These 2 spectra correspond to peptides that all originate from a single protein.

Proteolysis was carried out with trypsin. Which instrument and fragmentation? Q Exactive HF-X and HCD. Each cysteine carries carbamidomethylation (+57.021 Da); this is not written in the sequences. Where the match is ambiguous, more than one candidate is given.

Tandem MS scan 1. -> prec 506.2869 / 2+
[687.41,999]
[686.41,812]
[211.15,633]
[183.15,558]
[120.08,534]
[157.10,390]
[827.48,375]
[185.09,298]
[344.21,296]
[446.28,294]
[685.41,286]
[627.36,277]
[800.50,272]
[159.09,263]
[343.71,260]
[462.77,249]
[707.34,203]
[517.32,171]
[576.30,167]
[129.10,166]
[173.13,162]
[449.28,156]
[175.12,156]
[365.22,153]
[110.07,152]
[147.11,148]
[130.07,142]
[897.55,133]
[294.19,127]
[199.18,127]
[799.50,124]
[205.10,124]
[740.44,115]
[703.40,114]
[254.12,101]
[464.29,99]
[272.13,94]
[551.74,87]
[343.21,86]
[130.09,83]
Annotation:
147.11: y1 +K
294.19: y2 +F
365.22: y3 +A
464.29: y4 +V
627.36: y5 +Y
740.44: y6 +I
827.48: y7 +S
462.77: y8^2 +P
185.09: b2 +SP
272.13: b3 +S
129.10: y1-H2O
130.09: y1-NH3
254.12: b3-H2O
157.10: a2
120.08: imm. F
Ranking:
#1 SPSIYVAFK | secure, 99%

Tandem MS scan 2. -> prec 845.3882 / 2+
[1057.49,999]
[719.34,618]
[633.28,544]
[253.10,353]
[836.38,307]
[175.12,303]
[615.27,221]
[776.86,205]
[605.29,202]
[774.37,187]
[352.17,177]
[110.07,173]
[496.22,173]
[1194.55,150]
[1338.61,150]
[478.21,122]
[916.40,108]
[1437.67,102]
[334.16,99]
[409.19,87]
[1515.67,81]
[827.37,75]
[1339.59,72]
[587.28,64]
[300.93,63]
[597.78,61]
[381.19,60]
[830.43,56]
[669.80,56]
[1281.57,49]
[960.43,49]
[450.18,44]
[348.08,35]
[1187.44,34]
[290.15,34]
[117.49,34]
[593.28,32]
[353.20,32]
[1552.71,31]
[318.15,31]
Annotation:
175.12: y1 +R
290.15: y2 +D
450.18: y3 +C
774.37: y6 +PNL
960.43: y8 +DA
1057.49: y9 +P
1194.55: y10 +H
597.78: y10^2
1281.57: y11 +S
1338.61: y12 +G
669.80: y12^2
1437.67: y13 +V
719.34: y13^2
1552.71: y14 +D
776.86: y14^2
253.10: b2 +HD
352.17: b3 +V
409.19: b4 +G
496.22: b5 +S
633.28: b6 +H
916.40: b9 +PDA
334.16: b3-H2O
478.21: b5-H2O
615.27: b6-H2O
381.19: a4
605.29: a6
836.38: precursor-H2O^2
110.07: imm. H
Ranking:
#1 HDVGSHPDAPNLCDR | secure, 99%

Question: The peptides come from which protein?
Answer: Isoleucine--tRNA ligase (ileS, A0A7Z8CYC5, Carnobacterium divergens).

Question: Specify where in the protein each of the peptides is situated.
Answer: SPSIYVAFK (205-213), HDVGSHPDAPNLCDR (895-909).

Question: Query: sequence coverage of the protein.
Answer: Coverage = 24/928 residues = 3%.